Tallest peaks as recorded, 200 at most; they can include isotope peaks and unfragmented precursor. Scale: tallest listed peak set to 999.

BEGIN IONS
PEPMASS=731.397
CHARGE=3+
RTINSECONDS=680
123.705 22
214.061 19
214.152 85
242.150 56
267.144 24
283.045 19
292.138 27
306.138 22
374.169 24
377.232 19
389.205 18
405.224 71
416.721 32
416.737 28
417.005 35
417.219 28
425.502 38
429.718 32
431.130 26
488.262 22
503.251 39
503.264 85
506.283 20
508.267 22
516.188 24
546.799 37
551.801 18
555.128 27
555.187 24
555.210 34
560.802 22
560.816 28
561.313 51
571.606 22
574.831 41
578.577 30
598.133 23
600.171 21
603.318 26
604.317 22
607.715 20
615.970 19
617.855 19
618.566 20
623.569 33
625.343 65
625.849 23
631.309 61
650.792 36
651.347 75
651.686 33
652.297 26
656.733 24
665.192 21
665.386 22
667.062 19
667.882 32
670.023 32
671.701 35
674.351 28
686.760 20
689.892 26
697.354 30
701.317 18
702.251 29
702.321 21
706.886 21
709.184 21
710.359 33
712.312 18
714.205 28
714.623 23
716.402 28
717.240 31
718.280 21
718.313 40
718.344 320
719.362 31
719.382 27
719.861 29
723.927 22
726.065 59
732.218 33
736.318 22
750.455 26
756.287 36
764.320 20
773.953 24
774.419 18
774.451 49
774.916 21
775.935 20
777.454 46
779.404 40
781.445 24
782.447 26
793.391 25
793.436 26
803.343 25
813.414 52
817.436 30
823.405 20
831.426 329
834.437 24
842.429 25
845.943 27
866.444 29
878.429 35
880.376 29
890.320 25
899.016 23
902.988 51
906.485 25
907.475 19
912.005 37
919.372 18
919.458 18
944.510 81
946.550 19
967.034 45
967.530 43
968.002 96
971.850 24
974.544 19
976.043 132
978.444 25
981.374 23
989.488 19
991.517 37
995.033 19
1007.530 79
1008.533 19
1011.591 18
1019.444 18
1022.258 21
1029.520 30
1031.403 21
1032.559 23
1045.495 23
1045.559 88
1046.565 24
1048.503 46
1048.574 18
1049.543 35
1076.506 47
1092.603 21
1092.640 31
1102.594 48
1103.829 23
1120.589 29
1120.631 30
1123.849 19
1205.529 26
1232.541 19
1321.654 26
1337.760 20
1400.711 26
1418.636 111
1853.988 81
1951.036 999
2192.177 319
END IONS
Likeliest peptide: (cam)-ALPGHLKPFETLLSQNQGGK (more likely than not)
Peak identities:
1951.036 → y18
831.426 → y8
718.344 → y7
2192.177 → prec
1045.559 → y10
214.152 → a2
1853.988 → y17
944.510 → y9
405.224 → internal LPGH
631.309 → y6
242.150 → b2
813.414 → y8-H2O
774.451 → b7
967.034 → y18-H2O++
967.530 → y18-H2O++ M+1
503.251 → y5
292.138 → internal PGH
1321.654 → y12
1400.711 → y13-H2O
781.445 → b14++
267.144 → b5++
374.169 → internal PFE
1046.565 → y10 M+1
1032.559 → y19++
995.033 → b18++
701.317 → y7-NH3
389.205 → y4

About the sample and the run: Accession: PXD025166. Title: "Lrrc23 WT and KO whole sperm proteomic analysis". The sample was obtained from Mus musculus. The sample: material: sperm; genotype: Lrrc23 knockout; extract: urea lysate, trypsin digest. Digested with trypsin. Spectra were acquired on timsTOF Pro.